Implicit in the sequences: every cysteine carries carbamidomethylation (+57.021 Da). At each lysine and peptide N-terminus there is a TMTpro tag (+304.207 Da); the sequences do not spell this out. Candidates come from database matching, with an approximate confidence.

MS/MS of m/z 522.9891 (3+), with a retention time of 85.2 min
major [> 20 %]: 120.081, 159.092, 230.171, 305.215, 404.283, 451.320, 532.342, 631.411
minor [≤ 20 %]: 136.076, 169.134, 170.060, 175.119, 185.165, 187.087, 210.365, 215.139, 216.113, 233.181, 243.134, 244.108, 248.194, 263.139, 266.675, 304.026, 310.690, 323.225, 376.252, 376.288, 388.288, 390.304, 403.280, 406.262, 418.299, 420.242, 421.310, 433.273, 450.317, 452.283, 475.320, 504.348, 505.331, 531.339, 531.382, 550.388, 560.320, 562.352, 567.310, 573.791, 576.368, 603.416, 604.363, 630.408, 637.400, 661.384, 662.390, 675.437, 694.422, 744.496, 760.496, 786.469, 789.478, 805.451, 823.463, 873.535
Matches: {"VQVLEGWK": "99%"}
Matched intensity: 64%; Bonds covered: 7 of 7; Source protein: NAD(P)H dehydrogenase [quinone] 1 (Nqo1, P05982); Position in protein: 202-209
Explained peaks:
mz,ion
159.092,imm W
215.139,internal LE-CO
216.113,internal GW-CO
243.134,internal LE
244.108,internal GW
305.215,intact tag
310.690,y2-NH3++
376.288,a1
404.283,b1
451.320,y1
504.348,a2
532.342,b2
603.416,a3
631.411,b3
637.400,y2
694.422,y3
744.496,b4
805.451,y4-H2O
823.463,y4
873.535,b5

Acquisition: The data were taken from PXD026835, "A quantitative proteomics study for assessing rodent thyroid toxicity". The sample is from Rattus norvegicus. Sample details: strain: Wistar (RjHan:WI), male; material: liver; fraction: 1. The enzyme used for digestion was trypsin. Mass spectrometer Q Exactive HF, fragmentation HCD.